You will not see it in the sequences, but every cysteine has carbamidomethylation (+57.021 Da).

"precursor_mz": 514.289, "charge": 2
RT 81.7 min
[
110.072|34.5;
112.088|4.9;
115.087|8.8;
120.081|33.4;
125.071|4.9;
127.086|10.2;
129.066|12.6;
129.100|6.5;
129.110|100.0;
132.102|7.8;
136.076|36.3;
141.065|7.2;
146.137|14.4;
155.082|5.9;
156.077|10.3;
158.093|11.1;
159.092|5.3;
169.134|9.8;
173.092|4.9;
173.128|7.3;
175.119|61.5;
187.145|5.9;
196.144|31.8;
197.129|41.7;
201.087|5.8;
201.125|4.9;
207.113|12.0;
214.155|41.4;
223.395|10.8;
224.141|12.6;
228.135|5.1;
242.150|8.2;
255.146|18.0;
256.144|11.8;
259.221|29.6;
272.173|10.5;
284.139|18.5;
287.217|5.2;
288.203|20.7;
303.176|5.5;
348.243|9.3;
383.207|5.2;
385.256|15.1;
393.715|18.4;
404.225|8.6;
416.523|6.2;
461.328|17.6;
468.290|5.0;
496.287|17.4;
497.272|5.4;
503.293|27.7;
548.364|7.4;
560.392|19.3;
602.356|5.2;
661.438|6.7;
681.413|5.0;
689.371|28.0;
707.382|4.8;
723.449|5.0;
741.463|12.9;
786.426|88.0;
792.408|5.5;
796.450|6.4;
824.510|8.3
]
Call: QLPWVQTR (probable, 95%)
Modifications: none; Theoretical neutral mass: 1026.5611 Da; Cleavages seen: 5 of 7; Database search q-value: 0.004; Protein: Rho GTPase-activating protein 39 (ARHGAP39, Q9C0H5); Taxon: Homo sapiens; Observed mass: 1026.563 Da; Stretches of unproven order: Q1-L2, Q6-T7
Peak assignments: 786.426 y_6 | 175.119 y_1 | 214.155 a_2 | 689.371 y_5 | 503.293 y_4 | 393.715 y_6^2 | 224.141 b_2-H2O | 158.093 y_1-NH3 | 404.225 y_3 | 242.150 b_2 | 159.092 Imm-W | 383.207 internal PWV | 112.088 Imm-R-NH3

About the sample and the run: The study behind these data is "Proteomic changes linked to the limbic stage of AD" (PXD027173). Organism of origin: Homo sapiens. Conditions of this sample: material: brain tissue, entorhinal cortex; clinical group: Alzheimer's disease (Braak stage III-IV); extract: NAS-d3 chemical acetylation, unenriched peptides (global proteome and acetylome). The proteins had been digested by trypsin. Acquisition details: instrument Q Exactive HF, fragmentation HCD.